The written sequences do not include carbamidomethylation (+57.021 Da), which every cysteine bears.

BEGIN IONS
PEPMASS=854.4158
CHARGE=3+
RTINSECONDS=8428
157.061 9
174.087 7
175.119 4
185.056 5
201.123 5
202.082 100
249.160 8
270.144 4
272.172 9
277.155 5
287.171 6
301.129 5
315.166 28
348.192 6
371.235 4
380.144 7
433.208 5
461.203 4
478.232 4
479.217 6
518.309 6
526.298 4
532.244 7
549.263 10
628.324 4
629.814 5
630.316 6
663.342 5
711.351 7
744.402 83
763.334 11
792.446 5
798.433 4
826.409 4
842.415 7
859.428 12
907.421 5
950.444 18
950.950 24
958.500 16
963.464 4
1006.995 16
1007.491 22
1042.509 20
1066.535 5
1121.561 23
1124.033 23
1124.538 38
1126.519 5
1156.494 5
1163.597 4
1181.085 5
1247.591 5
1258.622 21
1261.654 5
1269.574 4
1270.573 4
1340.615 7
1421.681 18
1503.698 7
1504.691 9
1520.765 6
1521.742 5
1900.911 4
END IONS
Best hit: SNIYAISEYVYHYVDPEFVPR (prob. 0.99)
Chemical formula: C121H169N27O35 | Calculated mass: 2560.2274 Da | Mass error: -0.7 ppm | Intensity explained: 81% | Bond coverage: 17 of 20 | Neutral mass: 2560.226 Da
Fragment matches:
| m/z | ion |
|---|---|
| 174.09 | a_2 |
| 175.12 | y_1 |
| 185.06 | b_2-17 |
| 201.12 | IS internal |
| 202.08 | b_2 |
| 249.16 | IY-28 internal |
| 272.17 | y_2 |
| 277.16 | IY internal |
| 287.17 | a_3 |
| 301.13 | YH internal |
| 315.17 | b_3 |
| 348.19 | IYA internal |
| 371.24 | y_3 |
| 380.14 | SEY internal |
| 461.20 | b_4-17 |
| 478.23 | b_4 |
| 479.22 | SEYV internal |
| 518.31 | y_4 |
| 532.24 | b_5-17 |
| 549.26 | b_5 |
| 629.81 | y_10(2+) |
| 630.32 | y_5-17 |
| 711.35 | y_11(2+) |
| 744.40 | y_6 |
| 842.42 | y_13(2+) |
| 859.43 | y_7 |
| 950.44 | y_15(2+) |
| 950.95 | y_15(2+) isotope |
| 958.50 | y_8 |
| 1007.00 | y_16(2+) |
| 1007.49 | y_16(2+) isotope |
| 1042.51 | y_17(2+) |
| 1121.56 | y_9 |
| 1124.03 | y_18(2+) |
| 1124.54 | y_18(2+) isotope |
| 1258.62 | y_10 |
| 1421.68 | y_11 |
| 1520.77 | y_12 |

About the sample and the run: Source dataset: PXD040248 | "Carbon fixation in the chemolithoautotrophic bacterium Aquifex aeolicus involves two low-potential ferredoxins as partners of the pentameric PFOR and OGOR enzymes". Sample origin: Aquifex aeolicus. Sample conditions: strain: VF5; material: cells; medium: SME mineral medium with H2/CO2 and thiosulfate; time: late exponential phase; extract: soluble fraction. Enzyme used for proteolysis: trypsin. Precursors were fragmented using HCD; instrument: Q Exactive.